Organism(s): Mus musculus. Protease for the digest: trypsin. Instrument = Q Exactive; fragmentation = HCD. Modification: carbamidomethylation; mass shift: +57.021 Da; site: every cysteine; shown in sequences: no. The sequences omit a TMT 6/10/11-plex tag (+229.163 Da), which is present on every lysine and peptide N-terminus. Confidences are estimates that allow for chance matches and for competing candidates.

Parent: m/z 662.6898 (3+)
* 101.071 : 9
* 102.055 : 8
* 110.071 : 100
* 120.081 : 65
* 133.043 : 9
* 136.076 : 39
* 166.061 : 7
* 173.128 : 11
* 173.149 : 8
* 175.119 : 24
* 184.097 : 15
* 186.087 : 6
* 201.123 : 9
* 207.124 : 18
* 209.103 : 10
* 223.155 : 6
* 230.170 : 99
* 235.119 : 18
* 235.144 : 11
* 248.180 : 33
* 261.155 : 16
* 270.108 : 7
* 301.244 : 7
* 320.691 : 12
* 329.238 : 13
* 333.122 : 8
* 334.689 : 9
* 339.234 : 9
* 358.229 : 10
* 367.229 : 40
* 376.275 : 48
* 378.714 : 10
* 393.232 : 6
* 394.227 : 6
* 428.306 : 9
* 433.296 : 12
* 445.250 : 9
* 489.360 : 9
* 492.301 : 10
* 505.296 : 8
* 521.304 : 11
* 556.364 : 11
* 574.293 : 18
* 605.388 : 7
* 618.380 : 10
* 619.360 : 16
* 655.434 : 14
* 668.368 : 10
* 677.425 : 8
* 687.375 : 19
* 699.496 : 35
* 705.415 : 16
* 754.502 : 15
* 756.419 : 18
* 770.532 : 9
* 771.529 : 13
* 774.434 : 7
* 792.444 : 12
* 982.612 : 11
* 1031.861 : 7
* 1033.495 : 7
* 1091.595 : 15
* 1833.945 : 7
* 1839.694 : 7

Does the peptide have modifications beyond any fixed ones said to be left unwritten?
No, none to report.

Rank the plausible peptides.
QFISSLADAHIEVGNR
How sure: 99%

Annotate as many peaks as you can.
175.119 y1, 445.250 y4, 574.293 y5, 687.375 y6, 358.229 b1, 505.296 b2, 618.380 b3, 705.415 b4, 792.444 b5, 1091.595 b8, 774.434 b5-18, 101.071 imm(Q), 102.055 imm(E), 110.071 imm(H), 120.081 imm(F), 230.170 whole tag

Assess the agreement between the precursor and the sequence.
The theoretical value, m/z 662.6917, yields a relative error of -2.9 ppm.